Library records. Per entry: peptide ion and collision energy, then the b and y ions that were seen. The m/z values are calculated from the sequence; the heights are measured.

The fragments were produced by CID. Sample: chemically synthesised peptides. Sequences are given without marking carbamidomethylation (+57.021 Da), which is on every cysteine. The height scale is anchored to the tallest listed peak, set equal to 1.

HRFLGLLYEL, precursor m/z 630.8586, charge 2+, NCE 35
261.145 0.02 = y2
294.167 0.04 = b2
306.174 0.01 = b5 2+
362.716 0.02 = b6 2+
419.258 0.12 = b7 2+
424.208 0.05 = y3
441.236 0.01 = b3
500.790 0.31 = b8 2+
537.292 0.05 = y4
554.320 0.08 = b4
562.329 0.01 = y9 2+
565.311 1.00 = b9 2+
611.341 0.03 = b5
650.376 0.01 = y5
707.397 0.02 = y6
724.425 0.11 = b6
820.482 0.01 = y7
837.509 0.21 = b7
967.550 0.03 = y8
1000.573 0.14 = b8
1123.651 0.01 = y9
1129.615 0.01 = b9

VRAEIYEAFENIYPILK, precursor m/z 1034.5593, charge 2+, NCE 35
327.214 0.01 = b3
373.281 0.01 = y3
456.257 0.06 = b4
470.334 0.58 = y4
495.287 0.01 = y8 2+
540.280 0.01 = b9 2+
569.341 0.08 = b5
604.340 0.03 = y10 2+
633.397 0.21 = y5
661.822 0.08 = b11 2+
668.861 0.02 = y11 2+
718.364 0.16 = b12 2+
732.404 0.09 = b6
746.481 0.05 = y6
750.393 0.02 = y12 2+
799.896 0.02 = b13 2+
848.422 0.04 = b14 2+
860.524 0.15 = y7
861.446 0.30 = b7
871.456 0.01 = y14 2+
904.965 0.05 = b15 2+
932.484 0.15 = b8
961.507 0.06 = b16 2+
989.567 0.09 = y8
1079.552 0.12 = b9
1136.635 0.06 = y9
1207.672 0.15 = y10
1208.595 0.30 = b10
1322.638 0.17 = b11
1336.715 0.05 = y11
1435.722 0.38 = b12
1499.778 0.05 = y12
1598.785 1.00 = b13
1612.862 0.04 = y13
1695.838 0.01 = b14
1741.905 0.01 = y14
1808.922 0.14 = b15
1812.942 0.03 = y15
1922.006 0.07 = b16

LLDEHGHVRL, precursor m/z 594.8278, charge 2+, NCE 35
227.175 0.05 = b2
288.203 0.11 = y2
291.180 0.01 = y5 2+
333.166 0.01 = b6 2+
342.202 0.07 = b3
359.709 0.13 = y6 2+
387.271 0.12 = y3
401.696 0.01 = b7 2+
424.230 0.18 = y7 2+
451.230 0.01 = b8 2+
471.245 0.08 = b4
481.744 0.54 = y8 2+
524.330 0.17 = y4
529.281 0.77 = b9 2+
538.286 1.00 = y9 2+
581.352 0.49 = y5
608.304 0.12 = b5
665.325 0.06 = b6
718.411 0.29 = y6
802.384 0.09 = b7
847.453 0.09 = y7
901.453 0.10 = b8
962.480 0.20 = y8
1057.554 0.01 = b9
1075.564 0.01 = y9

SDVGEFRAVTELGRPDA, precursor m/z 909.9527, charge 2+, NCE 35
302.135 0.01 = y3
359.156 0.01 = b4
431.706 0.01 = b8 2+
458.236 0.01 = y4
479.254 0.01 = y9 2+
481.241 0.01 = b9 2+
488.199 0.01 = b5
514.772 0.01 = y10 2+
515.257 0.02 = y5
592.823 0.01 = y11 2+
596.286 0.01 = b11 2+
628.341 0.06 = y6
635.267 0.01 = b6
652.828 0.01 = b12 2+
666.357 0.15 = y12 2+
681.338 0.01 = b13 2+
730.878 0.01 = y13 2+
757.384 0.01 = y7
759.389 0.08 = y14 2+
791.368 0.02 = b7
807.915 0.01 = b15 2+
808.923 1.00 = y15 2+
858.432 0.03 = y8
862.405 0.01 = b8
865.429 0.45 = b16 2+
957.500 0.02 = y9
961.474 0.02 = b9
1028.537 0.05 = y10
1062.521 0.01 = b10
1184.638 0.01 = y11
1191.564 0.06 = b11
1304.648 0.01 = b12
1331.707 0.01 = y12
1361.670 0.01 = b13
1460.749 0.01 = y13
1517.771 0.01 = y14
1616.839 0.01 = y15
1731.866 0.01 = y16

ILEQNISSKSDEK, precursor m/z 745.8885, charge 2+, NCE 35
227.175 0.05 = b2
276.155 0.25 = y2
347.174 0.01 = y6 2+
356.218 0.06 = b3
391.182 0.06 = y3
447.232 0.01 = y8 2+
478.214 0.21 = y4
484.277 0.09 = b4
504.254 0.03 = y9 2+
507.285 0.01 = b9 2+
550.801 0.05 = b10 2+
568.283 0.16 = y10 2+
598.320 0.15 = b5
606.309 0.11 = y5
608.314 0.03 = b11 2+
632.804 0.72 = y11 2+
672.836 0.06 = b12 2+
689.346 0.43 = y12 2+
693.341 0.23 = y6
711.404 0.14 = b6
780.373 0.79 = y7
798.436 0.04 = b7
885.468 0.03 = b8
893.457 0.26 = y8
1007.500 0.41 = y9
1013.563 0.10 = b9
1100.595 0.08 = b10
1135.559 0.19 = y10
1215.622 1.00 = b11
1264.602 0.25 = y11
1344.664 0.17 = b12
1377.686 0.01 = y12

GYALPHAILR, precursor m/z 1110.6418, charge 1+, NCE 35
401.287 0.03 = y3
405.213 0.01 = b4
472.324 0.06 = y4
502.266 0.01 = b5
609.383 0.02 = y5
639.325 0.14 = b6
706.436 0.26 = y6
710.362 0.63 = b7
819.520 0.11 = y7
823.446 1.00 = b8
890.557 0.11 = y8
936.530 0.83 = b9
1053.620 0.03 = y9

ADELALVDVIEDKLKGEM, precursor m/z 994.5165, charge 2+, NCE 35
279.101 0.01 = y2
316.114 0.04 = b3
336.122 0.01 = y3
429.198 0.11 = b4
464.217 0.16 = y4
500.235 0.21 = b5
531.779 0.01 = y9 2+
577.301 0.11 = y5
581.313 0.04 = y10 2+
613.319 0.27 = b6
638.826 0.02 = y11 2+
688.361 0.03 = y12 2+
705.396 0.36 = y6
706.369 0.10 = b13 2+
712.388 0.32 = b7
744.903 0.11 = y13 2+
762.911 0.04 = b14 2+
780.421 0.18 = y14 2+
820.423 0.29 = y7
826.959 0.13 = b15 2+
827.415 0.39 = b8
836.963 0.10 = y15 2+
855.470 0.26 = b16 2+
901.484 0.32 = y16 2+
919.991 0.47 = b17 2+
926.483 0.34 = b9
949.466 0.42 = y8
958.998 0.06 = y17 2+
1039.567 0.15 = b10
1062.550 0.55 = y9
1161.618 0.44 = y10
1168.610 0.09 = b11
1276.645 1.00 = y11
1283.637 0.10 = b12
1375.714 0.59 = y12
1411.731 0.09 = b13
1488.798 0.31 = y13
1524.816 0.45 = b14
1559.835 0.15 = y14
1652.911 0.05 = b15
1672.919 0.01 = y15
1709.932 0.01 = b16
1801.962 0.01 = y16
1838.975 0.01 = b17

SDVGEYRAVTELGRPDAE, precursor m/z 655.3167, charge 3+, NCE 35
203.066 0.02 = b2
219.098 0.01 = y2
294.143 0.01 = y5 2+
302.135 0.04 = b3
322.654 0.01 = y6 2+
334.124 0.01 = y3
359.156 0.01 = b4
379.196 0.03 = y7 2+
404.185 0.01 = b7 2+
431.177 0.30 = y4
439.704 0.02 = b8 2+
443.717 0.03 = y8 2+
488.199 0.05 = b5
489.238 0.25 = b9 2+
494.241 0.11 = y9 2+
539.762 0.13 = b10 2+
543.775 0.02 = y10 2+
579.293 0.01 = y11 2+
587.278 0.12 = y5
604.283 0.21 = b11 2+
644.300 0.73 = y6
660.825 0.04 = b12 2+
689.336 0.11 = b13 2+
738.876 0.22 = y13 2+
757.384 0.23 = y7
767.386 1.00 = b14 2+
803.397 0.08 = y14 2+
807.363 0.04 = b7
815.913 0.02 = b15 2+
831.908 0.68 = y15 2+
873.426 0.12 = b16 2+
878.400 0.05 = b8
881.442 0.30 = y16 2+
886.427 0.10 = y8
908.945 0.46 = b17 2+
938.955 0.01 = y17 2+
977.469 0.15 = b9
987.474 0.22 = y9
1078.516 0.04 = b10
1086.543 0.01 = y10
1157.580 0.01 = y11
1207.559 0.05 = b11
1320.643 0.01 = b12

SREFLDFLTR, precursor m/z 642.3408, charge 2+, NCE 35
244.140 0.03 = b2
276.167 0.02 = y2
317.171 0.01 = b5 2+
326.177 0.01 = y5 2+
373.183 0.03 = b3
389.251 0.02 = y3
448.219 0.01 = b7 2+
456.253 0.01 = y7 2+
520.251 0.02 = b4
536.319 1.00 = y4
555.285 0.01 = b9 2+
598.825 0.02 = y9 2+
633.336 0.19 = b5
651.346 0.10 = y5
748.362 0.95 = b6
764.430 0.07 = y6
895.431 0.07 = b7
911.499 0.13 = y7
1008.515 0.09 = b8
1040.541 0.14 = y8
1109.563 0.05 = b9

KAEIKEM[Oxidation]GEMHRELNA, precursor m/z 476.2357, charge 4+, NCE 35
165.095 0.01 = b3 2+
190.792 0.01 = b5 3+
200.139 0.01 = b2
204.098 0.02 = y2
221.637 0.01 = b4 2+
233.806 0.01 = b6 3+
247.133 0.01 = y6 3+
282.818 0.01 = b7 3+
285.684 0.01 = b5 2+
317.182 0.01 = y3
329.182 0.04 = b3
333.827 0.01 = y8 3+
344.839 0.01 = b9 3+
350.205 0.01 = b6 2+
352.835 0.01 = y9 3+
370.196 0.02 = y6 2+
388.519 0.01 = b10 3+
401.846 0.01 = y10 3+
423.723 0.01 = b7 2+
434.206 0.10 = b11 3+
435.716 0.21 = y7 2+
442.266 0.08 = b4
444.861 0.02 = y11 3+
452.234 0.09 = b8 2+
486.239 0.01 = b12 3+
487.559 0.01 = y12 3+
500.237 0.01 = y8 2+
516.755 0.11 = b9 2+
528.748 0.01 = y9 2+
566.948 0.22 = b14 3+
568.268 0.13 = y14 3+
582.275 0.02 = b10 2+
602.266 0.07 = y10 2+
602.326 0.07 = y5
604.963 1.00 = b15 3+
650.805 0.01 = b11 2+
666.787 0.04 = y11 2+
699.404 0.01 = b6
730.835 0.02 = y12 2+
739.385 0.02 = y6
787.377 0.01 = y13 2+
846.439 0.01 = b7
849.919 0.01 = b14 2+
870.425 0.01 = y7
887.417 0.01 = y15 2+
903.460 0.01 = b8
999.468 0.01 = y8
1032.503 0.01 = b9

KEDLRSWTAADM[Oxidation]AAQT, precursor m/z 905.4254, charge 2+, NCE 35
258.145 0.01 = b2
319.161 0.01 = y3
373.172 0.09 = b3
390.198 0.01 = y4
486.256 0.02 = b4
508.762 0.01 = b8 2+
537.234 0.08 = y5
544.280 0.01 = b9 2+
579.799 0.02 = b10 2+
637.312 0.04 = b11 2+
642.357 0.09 = b5
652.261 0.02 = y6
710.830 0.04 = b12 2+
719.343 0.01 = y13 2+
723.298 0.06 = y7
729.389 0.05 = b6
746.348 0.15 = b13 2+
776.857 0.04 = y14 2+
781.867 0.33 = b14 2+
794.335 0.04 = y8
841.378 0.07 = y15 2+
845.896 1.00 = b15 2+
915.468 0.10 = b7
1016.516 0.07 = b8
1081.462 0.02 = y10
1087.553 0.18 = b9
1158.590 0.18 = b10
1168.494 0.03 = y11
1273.617 0.47 = b11
1324.595 0.02 = y12
1420.653 0.06 = b12
1437.679 0.21 = y13
1491.690 0.02 = b13
1552.706 0.02 = y14
1562.727 0.07 = b14
1681.749 0.01 = y15

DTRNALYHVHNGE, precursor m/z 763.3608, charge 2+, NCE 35
319.125 0.02 = y3
373.183 0.01 = b3
456.184 0.23 = y4
486.238 0.04 = b8 2+
487.226 0.02 = b4
520.251 0.01 = y9 2+
535.773 0.05 = b9 2+
555.252 0.09 = y5
558.263 0.03 = b5
577.273 0.01 = y10 2+
604.302 0.18 = b10 2+
655.323 0.03 = y11 2+
661.323 0.21 = b11 2+
671.347 0.11 = b6
689.834 0.14 = b12 2+
692.311 0.16 = y6
705.847 1.00 = y12 2+
834.410 0.19 = b7
855.374 0.10 = y7
968.458 0.02 = y8
971.469 0.16 = b8
1039.496 0.01 = y9
1070.538 0.39 = b9
1153.538 0.02 = y10
1207.597 0.02 = b10
1378.661 0.01 = b12

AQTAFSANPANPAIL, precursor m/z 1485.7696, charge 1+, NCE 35
413.276 0.01 = y4
519.256 0.02 = b5
527.319 0.01 = y5
598.356 0.01 = y6
606.288 0.01 = b6
677.325 0.02 = b7
695.409 0.22 = y7
791.368 0.08 = b8
809.452 0.09 = y8
880.489 0.02 = y9
888.421 0.03 = b9
959.458 0.08 = b10
967.521 0.06 = y10
1073.501 0.58 = b11
1114.589 0.04 = y11
1170.554 0.04 = b12
1185.626 0.03 = y12
1241.591 0.18 = b13
1286.674 0.03 = y13
1354.675 1.00 = b14
1414.733 0.01 = y14